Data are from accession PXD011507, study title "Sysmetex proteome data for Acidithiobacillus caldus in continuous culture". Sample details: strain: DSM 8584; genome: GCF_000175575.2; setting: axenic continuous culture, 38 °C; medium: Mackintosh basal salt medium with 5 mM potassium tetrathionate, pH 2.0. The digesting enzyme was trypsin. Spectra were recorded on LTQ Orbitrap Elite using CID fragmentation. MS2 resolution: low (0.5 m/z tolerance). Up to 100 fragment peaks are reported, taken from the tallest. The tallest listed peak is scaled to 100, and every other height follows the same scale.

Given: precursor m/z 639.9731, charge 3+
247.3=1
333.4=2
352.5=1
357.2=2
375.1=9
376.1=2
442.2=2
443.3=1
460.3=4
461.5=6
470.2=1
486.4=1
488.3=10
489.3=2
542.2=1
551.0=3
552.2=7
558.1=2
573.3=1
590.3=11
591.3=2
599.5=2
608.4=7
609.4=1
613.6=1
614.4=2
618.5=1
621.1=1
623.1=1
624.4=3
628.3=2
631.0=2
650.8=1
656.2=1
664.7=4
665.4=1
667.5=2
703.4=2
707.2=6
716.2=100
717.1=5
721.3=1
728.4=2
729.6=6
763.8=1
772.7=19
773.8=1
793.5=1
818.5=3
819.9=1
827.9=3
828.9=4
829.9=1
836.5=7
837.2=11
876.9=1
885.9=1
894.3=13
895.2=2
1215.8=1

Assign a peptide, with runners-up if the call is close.
MDQLPTREEDIEQASR
Est. probability: 99%

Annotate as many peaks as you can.
357.2 (b3-H2O), 375.1 (b3), 376.1 (b3 13C), 460.3 (a4), 488.3 (b4), 489.3 (b4 13C), 551.0 (b9^2), 590.3 (y5), 591.3 (y5 13C), 599.5 (b10-H2O^2), 703.4 (y6), 716.2 (y12^2), 729.6 (b12^2), 772.7 (y13^2), 818.5 (y7), 828.9 (b14^2), 836.5 (y14^2), 894.3 (y15^2)

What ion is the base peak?
m/z 716.2, ion y12^2, the last 12 residues (PTREEDIEQASR), charge 2+.

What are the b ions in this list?
b3, b4, b9, b12 and b14.

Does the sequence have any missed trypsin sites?
Cleavage did not occur after R7; the total is 1.